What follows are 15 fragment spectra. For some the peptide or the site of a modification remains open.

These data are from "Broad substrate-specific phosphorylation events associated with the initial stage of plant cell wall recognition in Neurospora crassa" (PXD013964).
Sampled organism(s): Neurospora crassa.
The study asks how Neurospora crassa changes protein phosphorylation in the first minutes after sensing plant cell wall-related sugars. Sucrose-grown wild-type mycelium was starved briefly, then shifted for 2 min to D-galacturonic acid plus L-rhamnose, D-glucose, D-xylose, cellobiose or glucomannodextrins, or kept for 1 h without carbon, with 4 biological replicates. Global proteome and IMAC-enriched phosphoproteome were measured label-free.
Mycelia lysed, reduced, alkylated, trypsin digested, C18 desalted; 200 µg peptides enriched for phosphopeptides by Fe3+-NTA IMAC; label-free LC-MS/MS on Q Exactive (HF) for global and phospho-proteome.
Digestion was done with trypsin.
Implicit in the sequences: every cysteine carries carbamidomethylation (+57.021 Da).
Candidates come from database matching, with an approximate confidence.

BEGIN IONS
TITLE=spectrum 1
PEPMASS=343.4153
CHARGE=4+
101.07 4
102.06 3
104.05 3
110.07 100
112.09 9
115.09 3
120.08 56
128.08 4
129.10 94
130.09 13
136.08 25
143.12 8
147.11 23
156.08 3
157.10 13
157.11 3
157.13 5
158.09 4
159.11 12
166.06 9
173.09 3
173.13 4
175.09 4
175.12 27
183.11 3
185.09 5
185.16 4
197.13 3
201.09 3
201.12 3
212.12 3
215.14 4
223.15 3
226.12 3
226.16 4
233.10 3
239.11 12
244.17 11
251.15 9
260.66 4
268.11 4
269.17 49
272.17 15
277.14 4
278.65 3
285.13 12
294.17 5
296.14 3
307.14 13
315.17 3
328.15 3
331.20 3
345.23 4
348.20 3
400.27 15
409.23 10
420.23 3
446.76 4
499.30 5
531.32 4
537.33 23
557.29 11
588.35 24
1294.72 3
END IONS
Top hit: no confident match
Neutral mass: 1369.632 Da

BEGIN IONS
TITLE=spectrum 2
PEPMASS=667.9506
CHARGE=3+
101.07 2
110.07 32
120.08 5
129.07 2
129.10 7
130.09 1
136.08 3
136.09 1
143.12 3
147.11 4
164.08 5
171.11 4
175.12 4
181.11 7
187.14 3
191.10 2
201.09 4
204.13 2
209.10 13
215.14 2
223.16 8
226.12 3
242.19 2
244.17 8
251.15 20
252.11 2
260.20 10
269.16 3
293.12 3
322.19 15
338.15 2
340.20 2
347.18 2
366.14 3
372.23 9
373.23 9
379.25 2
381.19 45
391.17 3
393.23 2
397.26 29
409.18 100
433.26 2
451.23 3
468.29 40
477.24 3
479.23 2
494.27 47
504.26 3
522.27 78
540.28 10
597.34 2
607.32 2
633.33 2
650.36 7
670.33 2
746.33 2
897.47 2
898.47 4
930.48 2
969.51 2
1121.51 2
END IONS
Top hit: no reliable match
Neutral mass: 2000.830 Da

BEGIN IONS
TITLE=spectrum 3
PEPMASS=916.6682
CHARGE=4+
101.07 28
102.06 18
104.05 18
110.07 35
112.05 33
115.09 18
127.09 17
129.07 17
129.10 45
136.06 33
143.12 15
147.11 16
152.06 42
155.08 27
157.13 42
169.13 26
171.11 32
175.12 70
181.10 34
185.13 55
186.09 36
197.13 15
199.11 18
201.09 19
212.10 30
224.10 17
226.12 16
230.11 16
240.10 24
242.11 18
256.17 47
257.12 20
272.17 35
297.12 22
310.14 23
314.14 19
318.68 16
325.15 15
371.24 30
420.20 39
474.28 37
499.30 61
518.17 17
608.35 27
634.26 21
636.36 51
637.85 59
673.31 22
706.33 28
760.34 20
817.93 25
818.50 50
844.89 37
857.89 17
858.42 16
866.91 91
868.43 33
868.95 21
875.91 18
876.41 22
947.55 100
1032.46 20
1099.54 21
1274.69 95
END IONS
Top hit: not identified
Neutral mass: 3662.644 Da

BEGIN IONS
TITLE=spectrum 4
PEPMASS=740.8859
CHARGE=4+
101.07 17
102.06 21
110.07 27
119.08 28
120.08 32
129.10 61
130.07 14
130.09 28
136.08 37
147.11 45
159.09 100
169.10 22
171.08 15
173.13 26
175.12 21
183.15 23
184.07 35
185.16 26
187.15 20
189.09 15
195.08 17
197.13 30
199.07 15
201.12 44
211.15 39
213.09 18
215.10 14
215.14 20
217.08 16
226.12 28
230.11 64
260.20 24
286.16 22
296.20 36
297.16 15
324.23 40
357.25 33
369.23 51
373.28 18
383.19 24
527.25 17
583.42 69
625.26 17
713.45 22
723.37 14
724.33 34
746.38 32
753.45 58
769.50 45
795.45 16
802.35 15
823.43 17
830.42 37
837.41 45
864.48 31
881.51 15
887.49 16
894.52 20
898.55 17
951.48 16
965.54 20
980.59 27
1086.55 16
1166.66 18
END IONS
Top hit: none found
Neutral mass: 2959.514 Da

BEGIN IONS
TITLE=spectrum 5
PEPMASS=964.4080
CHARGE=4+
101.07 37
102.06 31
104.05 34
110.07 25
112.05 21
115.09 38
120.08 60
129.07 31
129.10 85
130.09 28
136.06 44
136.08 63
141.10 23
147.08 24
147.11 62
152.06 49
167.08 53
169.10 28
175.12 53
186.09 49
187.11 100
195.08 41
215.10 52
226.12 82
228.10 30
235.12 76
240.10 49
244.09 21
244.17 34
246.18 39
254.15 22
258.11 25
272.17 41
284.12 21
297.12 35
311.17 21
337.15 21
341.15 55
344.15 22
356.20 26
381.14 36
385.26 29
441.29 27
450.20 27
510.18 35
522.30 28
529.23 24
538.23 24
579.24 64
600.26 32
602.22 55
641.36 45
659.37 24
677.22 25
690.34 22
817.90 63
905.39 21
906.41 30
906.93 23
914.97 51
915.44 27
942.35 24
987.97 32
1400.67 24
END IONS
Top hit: unidentified
Neutral mass: 3853.603 Da

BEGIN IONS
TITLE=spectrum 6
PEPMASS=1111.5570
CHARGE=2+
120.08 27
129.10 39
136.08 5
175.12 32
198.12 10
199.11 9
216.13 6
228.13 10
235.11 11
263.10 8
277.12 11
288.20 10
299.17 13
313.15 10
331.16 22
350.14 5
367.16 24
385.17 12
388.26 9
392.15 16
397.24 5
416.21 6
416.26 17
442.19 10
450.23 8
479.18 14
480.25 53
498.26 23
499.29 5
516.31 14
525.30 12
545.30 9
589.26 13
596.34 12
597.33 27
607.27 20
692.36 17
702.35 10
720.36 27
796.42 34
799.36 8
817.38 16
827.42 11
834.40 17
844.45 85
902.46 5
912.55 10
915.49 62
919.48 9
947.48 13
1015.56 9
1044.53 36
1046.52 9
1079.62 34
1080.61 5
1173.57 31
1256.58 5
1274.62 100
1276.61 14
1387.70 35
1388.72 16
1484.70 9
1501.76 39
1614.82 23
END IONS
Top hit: unknown
Neutral mass: 2221.099 Da

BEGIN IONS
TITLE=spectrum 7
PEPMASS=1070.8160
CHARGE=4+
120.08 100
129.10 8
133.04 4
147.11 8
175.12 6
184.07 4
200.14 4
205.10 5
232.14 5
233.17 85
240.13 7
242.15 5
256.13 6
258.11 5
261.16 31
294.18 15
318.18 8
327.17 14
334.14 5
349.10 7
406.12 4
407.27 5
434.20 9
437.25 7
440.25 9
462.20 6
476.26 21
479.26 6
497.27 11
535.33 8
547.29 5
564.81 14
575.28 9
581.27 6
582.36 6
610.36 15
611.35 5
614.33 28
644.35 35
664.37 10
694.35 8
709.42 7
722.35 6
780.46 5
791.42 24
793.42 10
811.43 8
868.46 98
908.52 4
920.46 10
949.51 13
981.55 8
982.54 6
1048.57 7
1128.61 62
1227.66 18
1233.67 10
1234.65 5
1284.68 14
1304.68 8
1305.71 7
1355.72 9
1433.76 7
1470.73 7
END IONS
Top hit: unidentified
Neutral mass: 4279.235 Da

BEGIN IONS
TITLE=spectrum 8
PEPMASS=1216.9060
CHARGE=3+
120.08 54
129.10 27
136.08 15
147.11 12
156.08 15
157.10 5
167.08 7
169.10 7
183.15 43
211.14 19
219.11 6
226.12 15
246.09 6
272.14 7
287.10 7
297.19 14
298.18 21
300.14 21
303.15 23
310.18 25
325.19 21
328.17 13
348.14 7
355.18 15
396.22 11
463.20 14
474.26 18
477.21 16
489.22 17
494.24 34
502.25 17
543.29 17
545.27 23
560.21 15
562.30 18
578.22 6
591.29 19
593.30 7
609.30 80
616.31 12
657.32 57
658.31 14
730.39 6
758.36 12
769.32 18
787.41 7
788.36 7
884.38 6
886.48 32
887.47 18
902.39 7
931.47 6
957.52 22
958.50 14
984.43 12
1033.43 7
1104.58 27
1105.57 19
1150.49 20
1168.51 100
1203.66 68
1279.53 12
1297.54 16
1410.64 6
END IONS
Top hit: no confident match
Neutral mass: 3647.696 Da

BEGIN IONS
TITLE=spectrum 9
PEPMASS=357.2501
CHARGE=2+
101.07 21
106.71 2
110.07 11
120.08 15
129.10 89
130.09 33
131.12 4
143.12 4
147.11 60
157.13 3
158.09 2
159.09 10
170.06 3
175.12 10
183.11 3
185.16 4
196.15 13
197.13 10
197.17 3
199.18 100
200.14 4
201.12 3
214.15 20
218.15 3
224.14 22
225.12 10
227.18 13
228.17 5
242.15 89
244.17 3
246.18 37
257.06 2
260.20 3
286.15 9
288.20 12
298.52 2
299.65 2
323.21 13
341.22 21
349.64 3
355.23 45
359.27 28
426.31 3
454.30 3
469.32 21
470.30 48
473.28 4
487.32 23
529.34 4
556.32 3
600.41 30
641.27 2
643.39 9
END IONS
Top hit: IIGAVLK (35%); LLAGVLK (30%); another sequence or form (35%)
More than one peptide fits the precursor and some of the fragments.
Neutral mass: 712.486 Da
Fragment ions under the best match: {"129.10": "y1-H2O", "130.09": "y1-NH3", "147.11": "y1", "199.18": "a2", "227.18": "b2", "242.15": "int IGA", "244.17": "y5(2+)", "260.20": "y2", "341.22": "int IGAV", "355.23": "b4", "359.27": "y3", "426.31": "a5", "454.30": "b5", "470.30": "y5-NH3", "487.32": "y5", "600.41": "y6"}

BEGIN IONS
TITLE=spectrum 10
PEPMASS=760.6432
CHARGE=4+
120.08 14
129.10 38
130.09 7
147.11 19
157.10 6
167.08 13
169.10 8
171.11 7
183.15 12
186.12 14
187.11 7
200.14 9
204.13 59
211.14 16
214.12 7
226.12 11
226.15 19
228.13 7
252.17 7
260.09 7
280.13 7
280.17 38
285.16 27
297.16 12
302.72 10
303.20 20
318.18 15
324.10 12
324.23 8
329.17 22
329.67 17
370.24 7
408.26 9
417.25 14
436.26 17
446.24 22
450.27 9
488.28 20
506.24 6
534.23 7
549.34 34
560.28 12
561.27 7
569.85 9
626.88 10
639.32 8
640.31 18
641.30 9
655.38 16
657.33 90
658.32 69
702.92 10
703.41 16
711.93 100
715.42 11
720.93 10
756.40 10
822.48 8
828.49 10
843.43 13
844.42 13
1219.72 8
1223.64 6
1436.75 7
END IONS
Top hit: no reliable match
Neutral mass: 3038.544 Da

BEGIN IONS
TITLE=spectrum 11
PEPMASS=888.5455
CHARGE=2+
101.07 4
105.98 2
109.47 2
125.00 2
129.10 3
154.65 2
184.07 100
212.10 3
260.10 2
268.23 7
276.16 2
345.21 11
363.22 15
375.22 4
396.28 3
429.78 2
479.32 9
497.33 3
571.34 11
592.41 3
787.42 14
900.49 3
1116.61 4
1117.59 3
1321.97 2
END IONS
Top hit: not identified
Neutral mass: 1775.076 Da

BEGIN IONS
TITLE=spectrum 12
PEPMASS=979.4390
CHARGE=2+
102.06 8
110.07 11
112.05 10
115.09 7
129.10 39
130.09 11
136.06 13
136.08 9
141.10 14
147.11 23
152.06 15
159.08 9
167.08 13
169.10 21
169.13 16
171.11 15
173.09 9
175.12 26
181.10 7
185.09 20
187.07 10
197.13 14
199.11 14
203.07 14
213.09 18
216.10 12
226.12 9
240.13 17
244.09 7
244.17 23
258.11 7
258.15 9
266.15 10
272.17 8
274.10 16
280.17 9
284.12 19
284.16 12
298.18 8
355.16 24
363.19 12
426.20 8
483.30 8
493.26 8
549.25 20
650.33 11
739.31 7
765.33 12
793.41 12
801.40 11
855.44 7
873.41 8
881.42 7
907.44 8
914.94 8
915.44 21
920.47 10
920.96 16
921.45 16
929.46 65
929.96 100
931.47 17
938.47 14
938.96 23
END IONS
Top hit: TGGYVADASSQSGTWVDEK (40%); another sequence or form (60%)
Neutral mass: 1956.863 Da
Fragment ions: {"102.06": "imm E", "129.10": "y1-H2O", "130.09": "y1-NH3", "136.08": "imm Y", "147.11": "y1", "159.08": "b2", "216.10": "b3", "258.15": "y2-H2O", "921.45": "y8"}

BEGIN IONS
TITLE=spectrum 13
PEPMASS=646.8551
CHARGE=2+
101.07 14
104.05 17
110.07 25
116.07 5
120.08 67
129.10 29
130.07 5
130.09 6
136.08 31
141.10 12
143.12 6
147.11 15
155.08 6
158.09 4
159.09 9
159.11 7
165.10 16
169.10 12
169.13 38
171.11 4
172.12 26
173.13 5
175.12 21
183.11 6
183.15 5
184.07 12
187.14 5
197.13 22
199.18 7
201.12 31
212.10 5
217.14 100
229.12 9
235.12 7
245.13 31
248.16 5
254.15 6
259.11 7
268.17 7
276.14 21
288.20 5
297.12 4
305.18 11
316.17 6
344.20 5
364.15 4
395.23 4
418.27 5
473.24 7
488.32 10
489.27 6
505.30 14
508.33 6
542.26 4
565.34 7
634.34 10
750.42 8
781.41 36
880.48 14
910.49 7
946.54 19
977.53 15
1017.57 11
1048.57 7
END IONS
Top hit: MIAPVFESLSAK (90%)
Neutral mass: 1291.696 Da
Fragment ions: {"104.05": "imm M", "120.08": "imm F", "129.10": "y1-H2O", "130.09": "y1-NH3", "141.10": "int AP-CO", "147.11": "y1", "169.10": "int AP", "169.13": "int PV-CO", "197.13": "int PV", "201.12": "y2-NH3", "217.14": "a2", "245.13": "b2", "268.17": "int APV", "305.18": "y3", "316.17": "b3", "344.20": "int PVF", "364.15": "int FES", "418.27": "y4", "473.24": "int PVFE", "489.27": "y9(2+)", "505.30": "y5", "634.34": "y6", "781.41": "y7", "880.48": "y8", "977.53": "y9", "1048.57": "y10"}

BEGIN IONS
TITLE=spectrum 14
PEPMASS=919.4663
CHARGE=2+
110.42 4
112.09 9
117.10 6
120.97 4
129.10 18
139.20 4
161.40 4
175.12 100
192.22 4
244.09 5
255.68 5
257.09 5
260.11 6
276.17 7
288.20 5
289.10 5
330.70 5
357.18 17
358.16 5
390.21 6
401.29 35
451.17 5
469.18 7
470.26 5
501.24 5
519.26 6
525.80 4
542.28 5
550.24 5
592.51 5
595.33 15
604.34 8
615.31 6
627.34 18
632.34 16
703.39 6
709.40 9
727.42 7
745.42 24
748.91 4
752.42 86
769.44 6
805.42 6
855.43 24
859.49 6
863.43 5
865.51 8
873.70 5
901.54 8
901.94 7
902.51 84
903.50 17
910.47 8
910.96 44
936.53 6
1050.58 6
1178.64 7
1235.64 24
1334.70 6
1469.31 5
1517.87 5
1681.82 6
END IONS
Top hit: no confident match
Neutral mass: 1836.918 Da

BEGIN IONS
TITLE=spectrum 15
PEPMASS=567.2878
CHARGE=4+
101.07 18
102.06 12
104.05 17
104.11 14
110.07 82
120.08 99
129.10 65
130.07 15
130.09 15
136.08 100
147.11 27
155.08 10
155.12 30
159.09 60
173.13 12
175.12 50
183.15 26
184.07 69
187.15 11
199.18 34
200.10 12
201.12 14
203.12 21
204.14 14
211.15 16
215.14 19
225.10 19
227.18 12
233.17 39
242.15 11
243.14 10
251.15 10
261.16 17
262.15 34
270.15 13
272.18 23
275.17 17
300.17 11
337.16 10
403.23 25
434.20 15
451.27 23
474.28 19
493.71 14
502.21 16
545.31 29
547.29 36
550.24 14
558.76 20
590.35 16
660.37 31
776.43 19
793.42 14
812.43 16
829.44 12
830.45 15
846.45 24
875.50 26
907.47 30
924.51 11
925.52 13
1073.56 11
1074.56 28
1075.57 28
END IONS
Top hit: unassigned
Neutral mass: 2265.122 Da